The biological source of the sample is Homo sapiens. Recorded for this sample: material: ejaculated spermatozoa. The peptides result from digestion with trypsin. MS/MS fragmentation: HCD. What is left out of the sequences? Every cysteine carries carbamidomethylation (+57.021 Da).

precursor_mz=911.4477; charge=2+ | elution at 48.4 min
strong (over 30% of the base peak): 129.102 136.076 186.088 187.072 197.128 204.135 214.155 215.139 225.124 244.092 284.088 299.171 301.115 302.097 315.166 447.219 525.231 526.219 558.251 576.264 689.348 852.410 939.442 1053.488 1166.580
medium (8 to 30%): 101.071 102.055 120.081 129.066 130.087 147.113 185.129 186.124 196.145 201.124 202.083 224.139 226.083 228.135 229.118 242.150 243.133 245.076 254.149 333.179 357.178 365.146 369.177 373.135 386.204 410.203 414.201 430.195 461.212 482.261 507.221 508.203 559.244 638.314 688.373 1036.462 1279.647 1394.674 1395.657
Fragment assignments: y1 +K = 147.11, y2 +G = 204.14, y3 +E = 333.18, y4 +N = 447.22, y5 +E = 576.26, y6 +I = 689.35, y7 +Y = 852.41, y8 +S = 939.44, y9 +N = 1053.49, y10 +L = 1166.58, y11 +L = 1279.65, y12 +D = 1394.67, b2 +QL = 242.15, b3 +G = 299.17, y1-H2O = 129.10, y1-NH3 = 130.09, y2-H2O = 186.12, y3-H2O = 315.17, y4-NH3 = 430.20, y5-H2O = 558.25, y9-NH3 = 1036.46, b2-H2O = 224.14, b2-NH3 = 225.12, b4-H2O = 410.20, b5-H2O = 525.23, b5-NH3 = 526.22, b6-H2O = 638.31, a1 = 101.07, a2 = 214.16, internal-GQ(deam) = 187.07, internal-DL-CO = 201.12, internal-NS = 202.08, internal-IE-CO = 215.14, internal-EN-H2O = 226.08, internal-LN = 228.14, internal-DL = 229.12, internal-IE = 243.13, internal-EN = 244.09, internal-Q(deam)D = 245.08, internal-NEG = 301.12, internal-GQ(deam)D = 302.10, internal-IEN = 357.18, internal-NSY = 365.15, internal-ENE = 373.14, immonium E = 102.06, immonium Y = 136.08
Peptide: QLGQ(deam)DLLNSYIENEGK [0.95]
PTMs: deamidation on Q4
Formula: C78H124N20O30
Backbone bonds with an ion: 14 of 15
Neutral mass: 1820.881 Da
Stretches of unproven order: Q1-L2